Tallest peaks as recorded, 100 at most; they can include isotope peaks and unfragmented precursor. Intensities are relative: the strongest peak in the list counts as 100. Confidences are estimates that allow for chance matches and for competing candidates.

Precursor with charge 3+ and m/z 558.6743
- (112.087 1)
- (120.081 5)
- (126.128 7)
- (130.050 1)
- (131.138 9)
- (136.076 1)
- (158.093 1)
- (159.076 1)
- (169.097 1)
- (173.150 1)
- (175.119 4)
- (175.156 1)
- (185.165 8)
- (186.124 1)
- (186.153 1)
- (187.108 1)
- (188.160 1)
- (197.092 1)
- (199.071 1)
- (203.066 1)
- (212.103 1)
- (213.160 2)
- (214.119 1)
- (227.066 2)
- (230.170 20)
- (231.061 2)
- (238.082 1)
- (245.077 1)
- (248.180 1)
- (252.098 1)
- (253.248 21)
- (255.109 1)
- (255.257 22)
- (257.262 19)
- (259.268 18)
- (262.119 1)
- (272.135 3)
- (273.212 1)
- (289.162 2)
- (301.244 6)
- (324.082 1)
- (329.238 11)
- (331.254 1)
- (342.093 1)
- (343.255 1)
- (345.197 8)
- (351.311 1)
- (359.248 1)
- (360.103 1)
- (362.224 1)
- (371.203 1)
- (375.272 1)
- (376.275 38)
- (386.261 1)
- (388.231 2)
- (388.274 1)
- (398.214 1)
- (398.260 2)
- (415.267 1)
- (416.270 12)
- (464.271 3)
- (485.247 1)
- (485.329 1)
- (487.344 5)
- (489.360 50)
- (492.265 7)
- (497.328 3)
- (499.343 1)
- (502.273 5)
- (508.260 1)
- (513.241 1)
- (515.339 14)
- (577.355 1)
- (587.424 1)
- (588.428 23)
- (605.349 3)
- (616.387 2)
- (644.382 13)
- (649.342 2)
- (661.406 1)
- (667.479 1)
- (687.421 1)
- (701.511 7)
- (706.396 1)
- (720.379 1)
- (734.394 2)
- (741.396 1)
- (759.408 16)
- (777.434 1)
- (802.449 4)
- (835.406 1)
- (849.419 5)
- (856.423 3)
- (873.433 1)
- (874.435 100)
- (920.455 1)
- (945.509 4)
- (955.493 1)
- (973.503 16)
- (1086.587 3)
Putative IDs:
* [TMT6plex]-VSVEDDVLVIK[TMT6plex] (confidence 99%)
Modified residues: a TMT 6/10/11-plex tag on the N-terminus and a TMT 6/10/11-plex tag on K11; Calculated mass: 1673.0017 Da; Precursor error: -0.4 ppm; Backbone bonds with an ion: 10 of 10; Measured neutral mass: 1673.001 Da; Order taken from the database: none
Assignments: [(126.128, "reporter"), (131.138, "reporter"), (169.097, "int. SV-H2O"), (185.165, "int. VL-CO"), (187.108, "int. SV"), (203.066, "int. DD-CO"), (213.160, "int. VL"), (227.066, "int. ED-H2O"), (230.170, "cleaved tag"), (231.061, "int. DD"), (245.077, "int. ED"), (301.244, "a1"), (329.238, "b1"), (342.093, "int. EDD-H2O"), (359.248, "y1-NH3"), (360.103, "int. EDD"), (376.275, "y1"), (388.274, "a2"), (398.260, "b2-H2O"), (416.270, "b2"), (487.344, "a3"), (489.360, "y2"), (497.328, "b3-H2O"), (515.339, "b3"), (588.428, "y3"), (616.387, "a4"), (644.382, "b4"), (701.511, "y4"), (741.396, "b5-H2O"), (759.408, "b5"), (856.423, "b6-H2O"), (874.435, "b6"), (945.509, "a7"), (955.493, "b7-H2O"), (973.503, "b7"), (1086.587, "b8")]

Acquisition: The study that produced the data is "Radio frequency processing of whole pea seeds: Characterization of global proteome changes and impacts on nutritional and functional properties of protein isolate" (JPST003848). In terms of species, the sample is from Lathyrus oleraceus subsp. oleraceus. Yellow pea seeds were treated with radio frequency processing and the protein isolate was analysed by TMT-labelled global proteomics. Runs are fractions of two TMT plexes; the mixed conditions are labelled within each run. Recorded for this sample: material: seed protein isolate. Proteins were subjected to digestion with trypsin. Spectra were acquired on Q Exactive.